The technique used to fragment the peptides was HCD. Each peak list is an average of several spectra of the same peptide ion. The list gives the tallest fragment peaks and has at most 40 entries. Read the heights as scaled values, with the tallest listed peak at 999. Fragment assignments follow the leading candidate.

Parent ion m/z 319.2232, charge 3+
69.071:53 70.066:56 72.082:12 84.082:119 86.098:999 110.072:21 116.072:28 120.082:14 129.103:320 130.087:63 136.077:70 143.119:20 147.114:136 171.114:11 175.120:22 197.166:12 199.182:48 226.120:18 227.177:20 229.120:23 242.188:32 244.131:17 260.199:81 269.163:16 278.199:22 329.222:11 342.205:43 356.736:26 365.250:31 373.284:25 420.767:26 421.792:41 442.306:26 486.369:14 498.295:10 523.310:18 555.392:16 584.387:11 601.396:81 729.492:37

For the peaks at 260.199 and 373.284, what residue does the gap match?
The residue matching the gap of 113.085 is leucine or isoleucine (L/I), residue mass 113.084.

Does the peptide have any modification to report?
The answer is no.

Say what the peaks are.
147.114	y1 +K
260.199	y2 +I
373.284	y3 +I
486.369	y4 +I
601.396	y5 +D
729.492	y6 +K
365.250	y6++
421.792	y7++ +L
227.177	b2 +IL
129.103	y1-H2O
130.087	y1-NH3
242.188	y2-H2O
356.736	y6-NH3++
199.182	a2
229.120	int(DI)
244.131	int(KD)
342.205	int(DII)
84.082	imm(K-NH3)
86.098	imm(L/I)

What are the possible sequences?
ILKDIIIK
Est. probability: 99%

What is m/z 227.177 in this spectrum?
m/z 227.177 is identified as b2, representing the first 2 residues (IL), charge 1+.